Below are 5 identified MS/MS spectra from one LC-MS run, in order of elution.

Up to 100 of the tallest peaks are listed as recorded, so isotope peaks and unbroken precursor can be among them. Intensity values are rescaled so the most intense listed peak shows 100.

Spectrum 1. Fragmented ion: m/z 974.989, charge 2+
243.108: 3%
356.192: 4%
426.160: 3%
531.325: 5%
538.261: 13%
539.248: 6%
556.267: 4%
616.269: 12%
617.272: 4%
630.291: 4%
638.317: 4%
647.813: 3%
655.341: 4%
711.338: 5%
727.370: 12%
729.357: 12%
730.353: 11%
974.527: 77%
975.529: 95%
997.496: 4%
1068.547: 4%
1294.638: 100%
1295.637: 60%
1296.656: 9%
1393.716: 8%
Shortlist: {"EAAGNLVPEAQAAPATEGRP": "90%"}
Explained peaks: 243.108: int. AGN, 356.192: int. AGNL, 426.160: b5-NH3, 538.261: b6-H2O, 539.248: b6-NH3, 556.267: b6, 638.317: b7-NH3, 647.813: y13 2+, 655.341: b7, 727.370: y7, 997.496: y10, 1068.547: y11, 1294.638: y13, 1295.637: y13 13C, 1393.716: y14

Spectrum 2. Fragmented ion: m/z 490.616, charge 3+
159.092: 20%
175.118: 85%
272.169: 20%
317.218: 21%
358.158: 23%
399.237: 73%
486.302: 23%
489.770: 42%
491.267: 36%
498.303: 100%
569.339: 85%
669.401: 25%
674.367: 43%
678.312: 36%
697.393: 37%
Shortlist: {"RIEVAQVEDIVAK": "99%"}
Explained peaks: 317.218: y3, 358.158: int. EDI, 399.237: b3, 498.303: b4, 569.339: b5, 669.401: a6, 674.367: y6, 697.393: b6

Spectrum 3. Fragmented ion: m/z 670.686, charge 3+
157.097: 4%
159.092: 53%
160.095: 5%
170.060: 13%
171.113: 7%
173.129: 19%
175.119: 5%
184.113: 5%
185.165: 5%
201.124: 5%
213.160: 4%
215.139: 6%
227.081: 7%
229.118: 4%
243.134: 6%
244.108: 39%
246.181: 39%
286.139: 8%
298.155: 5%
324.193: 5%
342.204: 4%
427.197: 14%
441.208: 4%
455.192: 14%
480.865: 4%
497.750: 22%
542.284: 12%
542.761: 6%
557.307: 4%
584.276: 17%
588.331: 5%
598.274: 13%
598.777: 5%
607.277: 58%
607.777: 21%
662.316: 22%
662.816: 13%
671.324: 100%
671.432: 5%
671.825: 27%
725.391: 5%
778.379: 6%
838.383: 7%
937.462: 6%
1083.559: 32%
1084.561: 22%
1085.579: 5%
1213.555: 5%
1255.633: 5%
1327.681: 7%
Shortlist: {"WGVELVAATPFNHQVDVK": "90%"}
Explained peaks: 159.092: imm(W), 160.095: imm(W) 13C, 244.108: b2, 246.181: y2, 286.139: int. GVE, 324.193: int. VEL-H2O, 342.204: int. VEL, 542.284: y9 2+, 588.331: y5, 725.391: y6, 1083.559: y9, 1084.561: y9 13C, 1255.633: y11

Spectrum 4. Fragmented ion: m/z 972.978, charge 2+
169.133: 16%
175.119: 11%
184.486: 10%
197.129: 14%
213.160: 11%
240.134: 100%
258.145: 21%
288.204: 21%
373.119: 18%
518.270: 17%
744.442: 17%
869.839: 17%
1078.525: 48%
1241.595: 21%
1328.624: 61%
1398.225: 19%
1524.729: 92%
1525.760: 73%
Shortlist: {"GTVYPVSYTMTNLAGGWK": "90%"}
Explained peaks: 169.133: int. PV-CO, 197.129: int. PV, 240.134: b3-H2O, 258.145: b3, 518.270: b5, 1078.525: y10, 1241.595: y11, 1328.624: y12, 1524.729: y14

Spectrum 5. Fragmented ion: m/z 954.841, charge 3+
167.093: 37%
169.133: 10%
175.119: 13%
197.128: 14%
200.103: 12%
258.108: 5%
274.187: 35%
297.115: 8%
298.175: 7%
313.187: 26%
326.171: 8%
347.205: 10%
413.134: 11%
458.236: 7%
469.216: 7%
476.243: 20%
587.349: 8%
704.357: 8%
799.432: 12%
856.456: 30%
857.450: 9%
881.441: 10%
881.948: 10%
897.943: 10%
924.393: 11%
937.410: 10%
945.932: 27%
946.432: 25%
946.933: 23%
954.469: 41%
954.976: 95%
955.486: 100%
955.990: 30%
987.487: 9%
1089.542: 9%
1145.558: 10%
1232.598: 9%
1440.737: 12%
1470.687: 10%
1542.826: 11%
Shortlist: {"AQLIIEGSAPVELPVLSGTMGPDVVDVR": "90%"}
Explained peaks: 169.133: int. PV-CO, 175.119: y1, 197.128: int. PV, 200.103: b2, 274.187: y2, 313.187: b3, 326.171: int. PVE, 587.349: y5, 799.432: y7, 856.456: y8, 987.487: y9, 1145.558: y11, 1232.598: y12

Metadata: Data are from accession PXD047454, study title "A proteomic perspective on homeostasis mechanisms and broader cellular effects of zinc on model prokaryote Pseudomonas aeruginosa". The material is from Pseudomonas aeruginosa PAO1. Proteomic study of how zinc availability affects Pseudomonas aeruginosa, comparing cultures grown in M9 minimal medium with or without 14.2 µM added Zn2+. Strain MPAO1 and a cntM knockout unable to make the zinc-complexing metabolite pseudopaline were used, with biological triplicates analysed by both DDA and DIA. Sample details: material: cells; medium: M9 minimal medium; time: 16 h (mid-log phase). Proteins were cut into peptides with trypsin. Instrument of acquisition: Q Exactive.